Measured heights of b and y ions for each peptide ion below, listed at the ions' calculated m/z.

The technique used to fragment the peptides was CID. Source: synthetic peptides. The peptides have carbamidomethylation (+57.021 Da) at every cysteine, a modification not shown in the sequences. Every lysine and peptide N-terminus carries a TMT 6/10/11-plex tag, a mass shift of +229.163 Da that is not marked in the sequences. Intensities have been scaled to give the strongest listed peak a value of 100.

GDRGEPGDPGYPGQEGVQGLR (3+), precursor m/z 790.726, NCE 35
372.696 7 b5²⁺
402.219 2 b2
449.733 2 b7²⁺
473.283 1 y4
507.246 100 b8²⁺
520.778 6 y10²⁺
584.283 2 b10²⁺
629.373 4 y6
630.820 1 y12²⁺
665.815 7 b11²⁺
679.347 3 y13²⁺
714.341 1 b12²⁺
736.860 6 y14²⁺
742.852 1 b13²⁺
744.384 2 b5
758.416 18 y7
765.371 4 y15²⁺
813.897 1 y16²⁺
871.403 2 b15²⁺
886.474 1 y8
943.496 2 y9
984.980 1 y19²⁺
1013.485 6 b8
1040.548 12 y10
1041.988 5 b19²⁺
1042.493 1 y20²⁺
1098.530 2 b20²⁺
1330.623 2 b11
1357.686 38 y13

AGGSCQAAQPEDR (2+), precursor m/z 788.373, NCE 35
290.146 18 y2
301.207 7 b1
358.229 4 b2
415.250 4 b3
502.282 6 b4
516.241 44 y4
644.300 6 y5
662.313 9 b5
715.337 15 y6
790.372 4 b6
861.409 26 b7
914.433 6 y8
932.446 34 b8
1060.504 100 b9
1074.463 6 y9
1161.495 4 y10
1218.517 6 y11
1275.538 25 y12
1286.600 17 b11
1401.627 44 b12

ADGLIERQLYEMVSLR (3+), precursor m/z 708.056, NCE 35
288.203 2 y2
301.207 5 b1
375.235 5 y3
416.234 33 b2
473.256 23 b3
474.303 13 y4
492.787 11 b7²⁺
505.771 7 y8²⁺
556.817 10 b8²⁺
569.800 3 y9²⁺
586.340 28 b4
605.344 31 y5
613.359 14 b9²⁺
647.850 44 y10²⁺
694.890 18 b10²⁺
699.424 22 b5
734.387 12 y6
759.412 68 b11²⁺
768.914 6 y12²⁺
824.932 43 b12²⁺
828.466 20 b6
853.967 100 y14²⁺
874.466 32 b13²⁺
897.450 23 y7
911.480 11 y15²⁺
917.982 27 b14²⁺
974.524 13 b15²⁺
984.568 48 b7
1010.534 11 y8
1138.593 11 y9